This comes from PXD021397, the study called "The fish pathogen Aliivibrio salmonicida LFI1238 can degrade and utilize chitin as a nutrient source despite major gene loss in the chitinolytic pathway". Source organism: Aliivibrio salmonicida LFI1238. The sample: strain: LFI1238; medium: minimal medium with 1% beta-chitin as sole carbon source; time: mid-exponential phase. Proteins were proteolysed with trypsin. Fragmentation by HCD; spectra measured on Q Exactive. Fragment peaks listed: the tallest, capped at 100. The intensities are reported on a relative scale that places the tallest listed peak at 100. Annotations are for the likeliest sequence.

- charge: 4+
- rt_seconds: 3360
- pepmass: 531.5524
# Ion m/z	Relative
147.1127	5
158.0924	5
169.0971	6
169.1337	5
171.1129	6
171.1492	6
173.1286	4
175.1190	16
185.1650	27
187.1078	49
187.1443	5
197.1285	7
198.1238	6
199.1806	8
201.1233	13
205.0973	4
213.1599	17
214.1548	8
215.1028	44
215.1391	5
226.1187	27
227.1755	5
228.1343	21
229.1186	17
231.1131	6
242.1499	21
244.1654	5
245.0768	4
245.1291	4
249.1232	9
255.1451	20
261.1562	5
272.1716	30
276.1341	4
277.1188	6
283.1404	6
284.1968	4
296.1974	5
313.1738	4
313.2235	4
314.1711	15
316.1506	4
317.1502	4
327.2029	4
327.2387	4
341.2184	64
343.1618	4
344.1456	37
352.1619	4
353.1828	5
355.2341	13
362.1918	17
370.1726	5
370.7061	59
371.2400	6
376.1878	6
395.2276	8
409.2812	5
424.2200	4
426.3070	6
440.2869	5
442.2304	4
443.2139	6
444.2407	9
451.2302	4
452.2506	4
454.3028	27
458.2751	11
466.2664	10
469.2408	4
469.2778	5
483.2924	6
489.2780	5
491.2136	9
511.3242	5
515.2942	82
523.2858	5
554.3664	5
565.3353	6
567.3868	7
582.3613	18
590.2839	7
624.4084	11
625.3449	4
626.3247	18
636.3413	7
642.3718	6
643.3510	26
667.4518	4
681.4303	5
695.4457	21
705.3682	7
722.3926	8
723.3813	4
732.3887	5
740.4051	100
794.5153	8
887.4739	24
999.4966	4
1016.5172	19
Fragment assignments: 175.1190 y1 +R, 272.1716 y2 +P, 371.2400 y3 +V, 458.2751 y4 +S, 515.2942 y5 +G, 643.3510 y6 +Q, 740.4051 y7 +P, 370.7061 y7 2+, 887.4739 y8 +F, 444.2407 y8 2+, 1016.5172 y9 +E, 213.1599 b2 +IV, 341.2184 b3 +Q, 454.3028 b4 +I, 567.3868 b5 +I, 624.4084 b6 +G, 695.4457 b7 +A, 794.5153 b8 +V, 158.0924 y1-NH3, 255.1451 y2-NH3, 625.3449 y6-H2O, 626.3247 y6-NH3, 313.1738 y6-H2O 2+, 722.3926 y7-H2O, 723.3813 y7-NH3, 362.1918 y7-NH3 2+, 999.4966 y9-NH3, 185.1650 a2, 313.2235 a3, 426.3070 a4, 667.4518 a7, 169.0971 internal SV-H2O, 169.1337 internal VP-CO, 171.1129 internal IG, 187.1078 internal SV, 197.1285 internal VP, 198.1238 internal PQ-CO, 199.1806 internal II-CO, 201.1233 internal VE-CO, 214.1548 internal QI-CO, 215.1028 internal VD, 226.1187 internal PQ, 227.1755 internal II, 228.1343 internal VQ, 229.1186 internal VE, 242.1499 internal QI, 245.1291 internal FP, 249.1232 internal EF-CO, 277.1188 internal EF, 283.1404 internal PQG, 284.1968 internal IIG, 314.1711 internal VVD, 327.2029 internal GAVV, 344.1456 internal DVE, 355.2341 internal QII, 370.1726 internal PQGS, 376.1878 internal VEF, 443.2139 internal VDVE, 469.2408 internal PQGSV, 491.2136 internal DVEF
Best hit: IVQIIGAVVDVEFPQGSVPR
Match confidence: 0.99
Alternatives: nothing close
Modified residues: none | Theoretical neutral mass: 2122.1786 Da | Intensity explained: 83% | Bonds covered: 16 of 19 | Protein: ATP synthase subunit beta (atpD, B6EHG4) | Location: 6-25 | Residues the ladder does not order: I1-V2, V9-V11